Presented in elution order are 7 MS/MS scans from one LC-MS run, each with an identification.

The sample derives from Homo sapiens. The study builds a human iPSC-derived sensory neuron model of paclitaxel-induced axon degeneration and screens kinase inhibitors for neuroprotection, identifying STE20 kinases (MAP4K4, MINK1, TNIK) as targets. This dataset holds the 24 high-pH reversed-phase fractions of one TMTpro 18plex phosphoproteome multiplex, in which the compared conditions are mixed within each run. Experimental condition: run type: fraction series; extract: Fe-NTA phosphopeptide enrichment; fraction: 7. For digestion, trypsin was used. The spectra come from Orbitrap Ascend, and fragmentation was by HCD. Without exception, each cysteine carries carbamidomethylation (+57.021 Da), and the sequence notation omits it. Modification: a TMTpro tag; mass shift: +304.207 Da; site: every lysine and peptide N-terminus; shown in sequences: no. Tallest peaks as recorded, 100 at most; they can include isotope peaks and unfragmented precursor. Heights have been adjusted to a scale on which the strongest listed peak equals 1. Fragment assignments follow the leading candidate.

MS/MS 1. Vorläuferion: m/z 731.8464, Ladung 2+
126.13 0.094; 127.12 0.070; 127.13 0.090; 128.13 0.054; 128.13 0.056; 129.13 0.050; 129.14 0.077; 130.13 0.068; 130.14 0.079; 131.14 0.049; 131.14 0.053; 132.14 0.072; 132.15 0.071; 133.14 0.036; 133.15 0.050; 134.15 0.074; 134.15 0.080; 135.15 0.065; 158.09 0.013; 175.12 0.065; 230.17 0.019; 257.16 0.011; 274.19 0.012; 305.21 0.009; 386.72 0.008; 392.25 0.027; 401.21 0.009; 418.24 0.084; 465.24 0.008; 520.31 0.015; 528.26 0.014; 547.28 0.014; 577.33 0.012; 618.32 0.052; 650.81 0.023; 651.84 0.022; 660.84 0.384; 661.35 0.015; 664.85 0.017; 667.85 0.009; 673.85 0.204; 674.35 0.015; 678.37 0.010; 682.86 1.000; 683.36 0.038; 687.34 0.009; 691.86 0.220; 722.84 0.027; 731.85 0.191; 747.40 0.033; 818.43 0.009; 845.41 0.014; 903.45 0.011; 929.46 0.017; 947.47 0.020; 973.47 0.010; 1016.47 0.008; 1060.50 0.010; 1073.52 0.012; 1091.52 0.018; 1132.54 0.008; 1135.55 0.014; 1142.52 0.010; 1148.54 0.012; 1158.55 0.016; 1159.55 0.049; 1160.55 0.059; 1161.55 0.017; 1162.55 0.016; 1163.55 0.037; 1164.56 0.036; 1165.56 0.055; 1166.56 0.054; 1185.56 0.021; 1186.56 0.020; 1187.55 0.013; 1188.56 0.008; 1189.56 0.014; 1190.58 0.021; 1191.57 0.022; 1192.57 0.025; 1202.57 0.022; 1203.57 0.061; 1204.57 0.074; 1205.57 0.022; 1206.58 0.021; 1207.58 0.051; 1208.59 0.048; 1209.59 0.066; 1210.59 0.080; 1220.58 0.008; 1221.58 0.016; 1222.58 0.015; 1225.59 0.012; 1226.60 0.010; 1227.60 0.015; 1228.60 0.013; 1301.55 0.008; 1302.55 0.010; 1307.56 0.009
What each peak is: 126.13 reporter ion, 127.12 reporter ion, 127.13 reporter ion, 128.13 reporter ion, 128.13 reporter ion, 129.13 reporter ion, 129.14 reporter ion, 130.13 reporter ion, 130.14 reporter ion, 131.14 reporter ion, 131.14 reporter ion, 132.14 reporter ion, 132.15 reporter ion, 133.14 reporter ion, 133.15 reporter ion, 134.15 reporter ion, 134.15 reporter ion, 135.15 reporter ion, 158.09 y_1-NH3, 175.12 y_1, 257.16 y_2-NH3, 274.19 y_2, 305.21 intact tag, 392.25 b_1, 401.21 y_4-NH3, 418.24 y_4, 520.31 b_2, 547.28 y_5, 577.33 b_3, 618.32 y_6, 678.37 b_4, 682.86 precursor-H3PO4^2, 683.36 precursor-H3PO4^2 13C, 687.34 y_7-H3PO4, 722.84 precursor-H2O^2, 731.85 precursor^2, 747.40 b_5-H3PO4, 818.43 b_6-H3PO4, 845.41 y_9-H3PO4, 947.47 b_7-H3PO4, 973.47 y_10-H3PO4, 1091.52 b_9-H3PO4
Candidate sequences:
1) SQGTS[+79.9663]AEGSVR - 0.98
Mods: phosphorylation on S5 | Elemental formula: C49[13C]7H97N16[15N]2O25P | Cleavages seen: 9 of 10 | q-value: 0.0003 | Measured neutral mass: 1461.678 Da

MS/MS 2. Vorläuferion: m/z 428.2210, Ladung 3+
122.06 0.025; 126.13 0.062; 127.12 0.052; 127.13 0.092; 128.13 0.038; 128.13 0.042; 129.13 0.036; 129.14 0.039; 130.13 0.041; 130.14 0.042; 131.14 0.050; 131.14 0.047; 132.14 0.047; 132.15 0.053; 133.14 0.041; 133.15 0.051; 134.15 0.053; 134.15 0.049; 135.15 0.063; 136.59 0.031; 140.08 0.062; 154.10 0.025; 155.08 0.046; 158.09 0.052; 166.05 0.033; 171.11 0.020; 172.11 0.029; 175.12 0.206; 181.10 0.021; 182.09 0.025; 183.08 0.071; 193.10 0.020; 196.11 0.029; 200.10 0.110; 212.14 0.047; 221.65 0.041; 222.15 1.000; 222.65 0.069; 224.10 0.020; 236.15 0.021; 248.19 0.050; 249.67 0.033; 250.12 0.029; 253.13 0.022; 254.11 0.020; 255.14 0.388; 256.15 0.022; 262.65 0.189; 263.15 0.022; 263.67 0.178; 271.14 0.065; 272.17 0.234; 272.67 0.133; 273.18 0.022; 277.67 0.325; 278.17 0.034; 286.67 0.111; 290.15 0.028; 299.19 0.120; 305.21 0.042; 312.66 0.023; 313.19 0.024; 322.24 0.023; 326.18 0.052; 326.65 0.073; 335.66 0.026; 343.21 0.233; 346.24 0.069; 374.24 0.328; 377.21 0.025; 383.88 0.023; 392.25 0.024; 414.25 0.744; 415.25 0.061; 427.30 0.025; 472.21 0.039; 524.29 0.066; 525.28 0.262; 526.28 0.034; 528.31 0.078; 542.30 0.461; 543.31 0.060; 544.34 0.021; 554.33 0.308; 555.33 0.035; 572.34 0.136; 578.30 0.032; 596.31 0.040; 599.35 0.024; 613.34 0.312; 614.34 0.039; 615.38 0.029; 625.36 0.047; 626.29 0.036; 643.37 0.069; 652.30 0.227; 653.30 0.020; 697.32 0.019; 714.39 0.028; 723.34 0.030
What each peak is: 126.13 reporter ion, 127.12 reporter ion, 127.13 reporter ion, 128.13 reporter ion, 128.13 reporter ion, 129.13 reporter ion, 129.14 reporter ion, 130.13 reporter ion, 130.14 reporter ion, 131.14 reporter ion, 131.14 reporter ion, 132.14 reporter ion, 132.15 reporter ion, 133.14 reporter ion, 133.15 reporter ion, 134.15 reporter ion, 134.15 reporter ion, 135.15 reporter ion, 136.59 y_2^2, 158.09 y_1-NH3, 172.11 y_3^2, 175.12 y_1, 200.10 int(AQ), 255.14 y_2-NH3, 256.15 y_2-NH3 13C, 271.14 int(AQA), 272.17 y_2, 273.18 y_2 13C, 305.21 intact tag, 326.18 y_3-NH3, 343.21 y_3, 414.25 y_4, 415.25 y_4 13C, 472.21 b_1, 525.28 y_5-NH3, 526.28 y_5-NH3 13C, 542.30 y_5, 543.31 y_5 13C, 572.34 b_3-H3PO4, 596.31 y_6-NH3, 613.34 y_6, 614.34 y_6 13C, 643.37 b_4-H3PO4, 652.30 b_3-H2O, 653.30 b_3-H2O 13C, 714.39 y_7, 723.34 b_4-H2O
Candidate sequences:
1) S[+79.9663]PTAQAAPR - 0.99
Mods: phosphorylation on S1 | Elemental formula: C45[13C]7H89N14[15N]2O19P | Cleavages seen: 8 of 8 | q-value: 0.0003 | Measured neutral mass: 1281.641 Da

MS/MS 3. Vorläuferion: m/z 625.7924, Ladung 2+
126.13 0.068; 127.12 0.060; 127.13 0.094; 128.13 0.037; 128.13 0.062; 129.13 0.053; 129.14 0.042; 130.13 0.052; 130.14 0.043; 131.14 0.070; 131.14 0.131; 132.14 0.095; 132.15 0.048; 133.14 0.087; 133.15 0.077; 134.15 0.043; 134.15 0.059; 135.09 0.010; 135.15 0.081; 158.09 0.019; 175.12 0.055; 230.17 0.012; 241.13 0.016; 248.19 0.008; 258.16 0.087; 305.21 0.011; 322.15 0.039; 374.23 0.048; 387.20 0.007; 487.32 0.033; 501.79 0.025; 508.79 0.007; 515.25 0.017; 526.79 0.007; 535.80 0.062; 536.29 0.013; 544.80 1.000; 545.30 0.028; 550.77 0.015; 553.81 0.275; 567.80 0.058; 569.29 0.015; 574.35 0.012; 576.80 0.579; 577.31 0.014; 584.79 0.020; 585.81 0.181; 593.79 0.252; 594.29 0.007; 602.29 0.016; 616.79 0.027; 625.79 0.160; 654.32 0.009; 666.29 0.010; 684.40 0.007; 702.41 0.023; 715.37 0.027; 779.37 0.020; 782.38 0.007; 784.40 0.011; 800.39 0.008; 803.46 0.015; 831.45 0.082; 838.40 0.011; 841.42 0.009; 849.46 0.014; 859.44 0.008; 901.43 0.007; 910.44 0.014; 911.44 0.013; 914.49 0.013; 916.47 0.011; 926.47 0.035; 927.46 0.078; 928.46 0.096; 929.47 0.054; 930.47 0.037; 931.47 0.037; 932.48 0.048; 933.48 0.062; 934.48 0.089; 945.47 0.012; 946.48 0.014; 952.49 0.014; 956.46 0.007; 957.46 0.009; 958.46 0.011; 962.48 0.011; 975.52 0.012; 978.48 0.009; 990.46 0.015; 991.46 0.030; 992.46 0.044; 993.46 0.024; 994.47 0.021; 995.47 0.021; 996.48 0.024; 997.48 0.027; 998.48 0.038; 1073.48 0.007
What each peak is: 126.13 reporter ion, 127.12 reporter ion, 127.13 reporter ion, 128.13 reporter ion, 128.13 reporter ion, 129.13 reporter ion, 129.14 reporter ion, 130.13 reporter ion, 130.14 reporter ion, 131.14 reporter ion, 131.14 reporter ion, 132.14 reporter ion, 132.15 reporter ion, 133.14 reporter ion, 133.15 reporter ion, 134.15 reporter ion, 134.15 reporter ion, 135.15 reporter ion, 158.09 y_1-NH3, 175.12 y_1, 258.16 y_2-CH4SO, 305.21 intact tag, 322.15 y_2, 387.20 y_3-CH4SO, 487.32 b_2-H3PO4, 515.25 y_4-CH4SO, 574.35 b_3-H3PO4, 576.80 precursor-H3PO4^2, 577.31 precursor-H3PO4^2 13C, 593.79 precursor-CH4SO^2, 594.29 precursor-CH4SO^2 13C, 602.29 y_5-CH4SO, 616.79 precursor-H2O^2, 625.79 precursor^2, 654.32 b_3-H2O, 666.29 y_5, 702.41 b_4-H3PO4, 715.37 y_6-CH4SO, 779.37 y_6, 782.38 b_4-H2O, 800.39 b_4, 831.45 b_5-H3PO4, 978.48 b_6-H3PO4
Candidate sequences:
1) S[+79.9663]LSQEM[+15.9949]R - 0.99
Mods: phosphorylation on S1 and oxidation on M6 | Elemental formula: C41[13C]7H85N12[15N]2O20PS | Cleavages seen: 5 of 6 | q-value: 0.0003 | Measured neutral mass: 1249.570 Da

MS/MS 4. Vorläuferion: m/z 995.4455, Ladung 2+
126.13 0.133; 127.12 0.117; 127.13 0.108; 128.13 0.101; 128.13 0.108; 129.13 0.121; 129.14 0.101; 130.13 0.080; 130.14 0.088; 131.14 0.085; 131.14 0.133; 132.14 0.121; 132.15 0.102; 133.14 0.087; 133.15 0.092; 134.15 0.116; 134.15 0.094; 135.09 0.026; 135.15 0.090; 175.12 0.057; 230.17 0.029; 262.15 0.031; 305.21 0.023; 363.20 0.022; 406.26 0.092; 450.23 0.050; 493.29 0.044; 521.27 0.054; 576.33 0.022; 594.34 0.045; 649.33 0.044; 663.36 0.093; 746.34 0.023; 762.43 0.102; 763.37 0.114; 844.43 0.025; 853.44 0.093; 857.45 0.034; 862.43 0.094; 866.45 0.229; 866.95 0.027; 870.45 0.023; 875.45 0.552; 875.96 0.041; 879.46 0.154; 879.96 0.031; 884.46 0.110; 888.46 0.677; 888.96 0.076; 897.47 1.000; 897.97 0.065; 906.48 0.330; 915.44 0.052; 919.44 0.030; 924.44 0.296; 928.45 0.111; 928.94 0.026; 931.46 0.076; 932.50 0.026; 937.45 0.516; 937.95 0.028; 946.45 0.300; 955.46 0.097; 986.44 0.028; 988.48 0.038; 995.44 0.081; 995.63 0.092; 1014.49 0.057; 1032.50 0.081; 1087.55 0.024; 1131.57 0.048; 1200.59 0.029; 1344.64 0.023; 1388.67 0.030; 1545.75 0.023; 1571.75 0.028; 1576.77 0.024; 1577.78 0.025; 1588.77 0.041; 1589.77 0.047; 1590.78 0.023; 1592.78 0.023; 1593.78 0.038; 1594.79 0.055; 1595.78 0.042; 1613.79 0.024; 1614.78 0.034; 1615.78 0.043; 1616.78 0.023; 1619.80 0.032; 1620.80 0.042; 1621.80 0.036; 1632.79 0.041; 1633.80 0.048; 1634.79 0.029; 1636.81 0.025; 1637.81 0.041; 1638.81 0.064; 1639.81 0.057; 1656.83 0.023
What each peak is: 126.13 reporter ion, 127.12 reporter ion, 127.13 reporter ion, 128.13 reporter ion, 128.13 reporter ion, 129.13 reporter ion, 129.14 reporter ion, 130.13 reporter ion, 130.14 reporter ion, 131.14 reporter ion, 131.14 reporter ion, 132.14 reporter ion, 132.15 reporter ion, 133.14 reporter ion, 133.15 reporter ion, 134.15 reporter ion, 134.15 reporter ion, 135.15 reporter ion, 175.12 y_1, 262.15 y_2, 305.21 intact tag, 363.20 y_3, 406.26 b_1, 450.23 y_4, 493.29 b_2, 521.27 y_5, 576.33 b_3-H2O, 594.34 b_3, 649.33 y_6, 663.36 b_4-H3PO4, 746.34 y_7-NH3, 762.43 b_5-H3PO4, 763.37 y_7, 844.43 y_8-H2O, 862.43 y_8, 931.46 y_9-H3PO4, 946.45 precursor-H3PO4^2, 986.44 precursor-H2O^2, 995.44 precursor^2, 1032.50 y_10-H3PO4, 1131.57 y_11-H3PO4
Candidate sequences:
1) TSTS[+79.9663]VTS[+79.9663]VNQASTSR - 0.98
Mods: phosphorylation on S4 and phosphorylation on S7 | Elemental formula: C67[13C]7H131N21[15N]2O36P2 | Cleavages seen: 11 of 14 | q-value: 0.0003 | Measured neutral mass: 1988.876 Da

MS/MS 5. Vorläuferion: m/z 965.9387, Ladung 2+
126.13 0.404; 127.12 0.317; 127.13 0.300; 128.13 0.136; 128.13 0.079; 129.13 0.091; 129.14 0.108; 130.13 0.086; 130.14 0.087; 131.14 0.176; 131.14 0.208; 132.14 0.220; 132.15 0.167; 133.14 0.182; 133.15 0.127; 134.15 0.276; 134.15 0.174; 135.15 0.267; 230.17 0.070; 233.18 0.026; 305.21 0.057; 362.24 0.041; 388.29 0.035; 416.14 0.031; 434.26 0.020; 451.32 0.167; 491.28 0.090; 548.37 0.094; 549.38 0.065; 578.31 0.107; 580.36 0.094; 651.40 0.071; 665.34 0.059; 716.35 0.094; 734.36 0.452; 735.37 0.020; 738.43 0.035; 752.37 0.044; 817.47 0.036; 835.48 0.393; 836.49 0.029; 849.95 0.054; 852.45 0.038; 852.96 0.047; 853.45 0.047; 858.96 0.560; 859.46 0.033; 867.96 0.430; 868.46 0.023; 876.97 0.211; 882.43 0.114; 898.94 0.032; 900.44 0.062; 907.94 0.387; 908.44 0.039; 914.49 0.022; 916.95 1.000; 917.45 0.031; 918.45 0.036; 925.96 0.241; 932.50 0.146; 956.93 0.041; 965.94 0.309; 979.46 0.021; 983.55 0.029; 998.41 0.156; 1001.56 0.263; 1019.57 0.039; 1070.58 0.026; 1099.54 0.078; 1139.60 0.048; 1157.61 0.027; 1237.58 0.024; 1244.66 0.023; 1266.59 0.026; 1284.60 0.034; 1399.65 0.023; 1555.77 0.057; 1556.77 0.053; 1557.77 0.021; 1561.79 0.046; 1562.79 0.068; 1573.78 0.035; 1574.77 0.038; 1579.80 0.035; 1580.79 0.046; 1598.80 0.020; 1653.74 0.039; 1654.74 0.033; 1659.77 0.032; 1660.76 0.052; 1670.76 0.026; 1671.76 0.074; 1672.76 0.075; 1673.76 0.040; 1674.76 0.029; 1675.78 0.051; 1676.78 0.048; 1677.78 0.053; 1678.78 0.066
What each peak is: 126.13 reporter ion, 127.12 reporter ion, 127.13 reporter ion, 128.13 reporter ion, 128.13 reporter ion, 129.13 reporter ion, 129.14 reporter ion, 130.13 reporter ion, 130.14 reporter ion, 131.14 reporter ion, 131.14 reporter ion, 132.14 reporter ion, 132.15 reporter ion, 133.14 reporter ion, 133.15 reporter ion, 134.15 reporter ion, 134.15 reporter ion, 135.15 reporter ion, 305.21 intact tag, 362.24 b_1, 451.32 y_1, 491.28 b_2, 578.31 b_3, 580.36 y_2, 651.40 y_3, 665.34 b_4, 734.36 b_5-H3PO4, 735.37 b_5-H3PO4 13C, 738.43 y_4, 817.47 y_5-H2O, 835.48 y_5, 836.49 y_5 13C, 916.95 precursor-H3PO4^2, 917.45 precursor-H3PO4^2 13C, 956.93 precursor-H2O^2, 965.94 precursor^2, 998.41 b_7-H3PO4, 1001.56 y_7-H3PO4, 1099.54 y_7
Candidate sequences:
1) GESSS[+79.9663]PS[+79.9663]PSAEK - 0.98
Mods: phosphorylation on S5 and phosphorylation on S7 | Elemental formula: C62[13C]14H127N15[15N]4O34P2 | Cleavages seen: 10 of 11 | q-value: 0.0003 | Measured neutral mass: 1929.863 Da

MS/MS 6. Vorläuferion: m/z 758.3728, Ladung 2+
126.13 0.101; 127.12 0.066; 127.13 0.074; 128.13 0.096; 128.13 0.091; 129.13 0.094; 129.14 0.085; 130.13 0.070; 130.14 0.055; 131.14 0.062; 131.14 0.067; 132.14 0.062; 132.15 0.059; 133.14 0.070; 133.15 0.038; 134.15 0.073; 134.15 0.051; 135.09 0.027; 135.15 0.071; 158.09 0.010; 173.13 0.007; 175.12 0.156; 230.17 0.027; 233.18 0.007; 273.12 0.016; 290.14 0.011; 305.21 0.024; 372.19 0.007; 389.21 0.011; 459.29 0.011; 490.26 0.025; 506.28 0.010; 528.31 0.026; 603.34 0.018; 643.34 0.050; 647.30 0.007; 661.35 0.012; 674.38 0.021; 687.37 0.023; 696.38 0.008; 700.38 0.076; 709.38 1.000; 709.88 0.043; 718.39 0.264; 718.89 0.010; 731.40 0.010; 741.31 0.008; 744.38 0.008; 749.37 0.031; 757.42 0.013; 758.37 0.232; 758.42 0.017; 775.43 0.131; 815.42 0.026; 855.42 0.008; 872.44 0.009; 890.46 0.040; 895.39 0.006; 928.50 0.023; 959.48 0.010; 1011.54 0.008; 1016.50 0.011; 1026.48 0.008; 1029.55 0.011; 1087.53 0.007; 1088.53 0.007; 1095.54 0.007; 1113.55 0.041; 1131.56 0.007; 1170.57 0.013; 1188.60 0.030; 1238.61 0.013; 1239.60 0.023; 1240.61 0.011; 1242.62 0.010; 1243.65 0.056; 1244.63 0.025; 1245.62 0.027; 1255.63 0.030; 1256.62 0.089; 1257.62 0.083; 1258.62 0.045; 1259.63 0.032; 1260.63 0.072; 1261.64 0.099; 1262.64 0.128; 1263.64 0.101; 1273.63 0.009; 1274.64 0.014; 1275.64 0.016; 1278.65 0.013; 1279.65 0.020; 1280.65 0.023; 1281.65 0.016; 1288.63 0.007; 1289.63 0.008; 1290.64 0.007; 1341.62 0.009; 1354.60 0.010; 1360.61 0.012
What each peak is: 126.13 reporter ion, 127.12 reporter ion, 127.13 reporter ion, 128.13 reporter ion, 128.13 reporter ion, 129.13 reporter ion, 129.14 reporter ion, 130.13 reporter ion, 130.14 reporter ion, 131.14 reporter ion, 131.14 reporter ion, 132.14 reporter ion, 132.15 reporter ion, 133.14 reporter ion, 133.15 reporter ion, 134.15 reporter ion, 134.15 reporter ion, 135.15 reporter ion, 158.09 y_1-NH3, 175.12 y_1, 273.12 y_2-NH3, 290.14 y_2, 305.21 intact tag, 372.19 y_3-NH3, 389.21 y_3, 459.29 b_2, 490.26 y_4, 528.31 b_3-H3PO4, 603.34 y_5, 643.34 b_4-H3PO4, 674.38 y_6, 709.38 precursor-H3PO4^2, 709.88 precursor-H3PO4^2 13C, 741.31 b_4, 744.38 b_5-H3PO4, 749.37 precursor-H2O^2, 758.37 precursor^2, 775.43 y_7, 815.42 b_6-H3PO4, 872.44 y_8-H2O, 890.46 y_8, 895.39 b_6-H2O, 928.50 b_7-H3PO4, 959.48 y_9-H3PO4, 1016.50 y_10-H3PO4, 1026.48 b_7, 1029.55 b_8-H3PO4, 1243.65 b_10-H3PO4, 1341.62 b_10
Candidate sequences:
1) PGS[+79.9663]DTALTVDR - 0.99
Mods: phosphorylation on S3 | Elemental formula: C54[13C]7H104N15[15N]2O25P | Cleavages seen: 9 of 10 | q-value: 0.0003 | Measured neutral mass: 1514.731 Da

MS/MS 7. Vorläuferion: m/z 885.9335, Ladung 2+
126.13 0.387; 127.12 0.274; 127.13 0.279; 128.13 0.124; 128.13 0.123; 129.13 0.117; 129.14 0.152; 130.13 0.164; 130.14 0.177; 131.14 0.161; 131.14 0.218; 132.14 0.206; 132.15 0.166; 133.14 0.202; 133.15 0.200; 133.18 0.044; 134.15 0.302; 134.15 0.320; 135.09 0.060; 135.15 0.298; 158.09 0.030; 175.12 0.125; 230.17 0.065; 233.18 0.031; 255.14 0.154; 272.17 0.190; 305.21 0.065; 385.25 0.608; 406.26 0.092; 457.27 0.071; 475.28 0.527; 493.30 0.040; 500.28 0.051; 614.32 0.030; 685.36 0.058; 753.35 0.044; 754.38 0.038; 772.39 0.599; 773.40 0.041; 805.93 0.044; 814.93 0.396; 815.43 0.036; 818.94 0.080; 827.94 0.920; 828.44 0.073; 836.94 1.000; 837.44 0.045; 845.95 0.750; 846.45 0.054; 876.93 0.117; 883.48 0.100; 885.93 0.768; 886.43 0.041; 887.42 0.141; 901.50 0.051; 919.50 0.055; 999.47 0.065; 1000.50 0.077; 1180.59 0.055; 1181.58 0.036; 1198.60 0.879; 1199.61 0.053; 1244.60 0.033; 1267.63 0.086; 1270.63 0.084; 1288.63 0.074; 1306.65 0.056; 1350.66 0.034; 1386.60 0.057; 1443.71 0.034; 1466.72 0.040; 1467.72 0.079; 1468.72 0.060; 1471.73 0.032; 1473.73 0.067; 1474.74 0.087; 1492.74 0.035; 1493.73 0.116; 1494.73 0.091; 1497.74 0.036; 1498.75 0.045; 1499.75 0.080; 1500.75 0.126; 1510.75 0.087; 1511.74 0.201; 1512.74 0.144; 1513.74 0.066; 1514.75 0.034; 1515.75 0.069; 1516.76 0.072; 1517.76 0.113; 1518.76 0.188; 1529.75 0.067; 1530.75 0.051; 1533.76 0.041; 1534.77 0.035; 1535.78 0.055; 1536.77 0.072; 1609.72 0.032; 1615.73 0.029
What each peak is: 126.13 reporter ion, 127.12 reporter ion, 127.13 reporter ion, 128.13 reporter ion, 128.13 reporter ion, 129.13 reporter ion, 129.14 reporter ion, 130.13 reporter ion, 130.14 reporter ion, 131.14 reporter ion, 131.14 reporter ion, 132.14 reporter ion, 132.15 reporter ion, 133.14 reporter ion, 133.15 reporter ion, 134.15 reporter ion, 134.15 reporter ion, 135.15 reporter ion, 158.09 y_1-NH3, 175.12 y_1, 255.14 y_2-NH3, 272.17 y_2, 305.21 intact tag, 385.25 y_3, 406.26 b_1, 475.28 b_2-H3PO4, 500.28 y_4, 614.32 y_5, 685.36 y_6, 753.35 b_4-H2O, 754.38 y_7-H2O, 772.39 y_7, 773.40 y_7 13C, 836.94 precursor-H3PO4^2, 837.44 precursor-H3PO4^2 13C, 876.93 precursor-H2O^2, 885.93 precursor^2, 886.43 precursor^2 13C, 901.50 b_6-H3PO4, 999.47 b_6, 1000.50 y_9, 1180.59 y_11-H2O, 1181.58 y_11-NH3, 1198.60 y_11, 1199.61 y_11 13C, 1267.63 y_12-H3PO4, 1288.63 b_10-H3PO4, 1386.60 b_10
Candidate sequences:
1) TS[+79.9663]PTLDSANDLPR - 0.99
Mods: phosphorylation on S2 | Elemental formula: C65[13C]7H121N18[15N]2O29P | Cleavages seen: 10 of 12 | Measured neutral mass: 1769.852 Da